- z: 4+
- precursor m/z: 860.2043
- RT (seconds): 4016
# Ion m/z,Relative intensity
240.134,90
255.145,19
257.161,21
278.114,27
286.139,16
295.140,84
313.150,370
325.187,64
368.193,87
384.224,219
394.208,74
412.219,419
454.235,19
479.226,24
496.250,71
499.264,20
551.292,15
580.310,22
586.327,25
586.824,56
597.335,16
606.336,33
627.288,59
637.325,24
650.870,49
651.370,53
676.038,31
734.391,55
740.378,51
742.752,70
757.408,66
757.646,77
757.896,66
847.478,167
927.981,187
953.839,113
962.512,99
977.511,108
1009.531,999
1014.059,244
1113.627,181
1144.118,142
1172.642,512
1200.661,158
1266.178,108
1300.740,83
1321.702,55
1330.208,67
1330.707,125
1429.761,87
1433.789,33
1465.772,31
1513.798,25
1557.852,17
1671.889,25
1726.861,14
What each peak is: 1009.53 y26+++, 1172.64 y10, 412.22 b4, 313.15 b3, 384.22 a4, 847.48 y7, 1200.66 y20++, 1144.12 y19++, 1330.71 y22++ iso1, 1266.18 y21++, 962.51 y8, 240.13 internal PAA, 1429.76 y12, 368.19 internal PAAQ, 295.14 b3-H2O, 1300.74 y11, 394.21 b4-H2O, 496.25 internal PAAQQ, 1330.21 y22++, 325.19 internal PQV, 627.29 internal PAAQQM, 586.82 y10++, 1321.70 y22-NH3++, 734.39 y6, 651.37 y11++ iso1, 650.87 y11++, 606.34 y5, 676.04 y17+++, 1671.89 y14, 1513.80 y26++, 580.31 b6, 1557.85 y13, 597.34 internal PEKNK
Hits:
1) SPQVPAAQQMLNFPEKNKEKPIDLQNFGLR	99%
Theoretical neutral mass: 3436.7925 Da | Precursor error: -1.3 ppm | Bonds covered: 17 of 29 | Species: Mus musculus | Precursor neutral mass: 3436.788 Da

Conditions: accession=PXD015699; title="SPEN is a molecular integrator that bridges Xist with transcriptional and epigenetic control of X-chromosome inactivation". The specimen is from Mus musculus. The sample: material: nuclear extract; extract: GFP-trap immunoprecipitate. Cleaved with trypsin. The mass spectrometer used was Q Exactive HF-X, with HCD as the fragmentation method.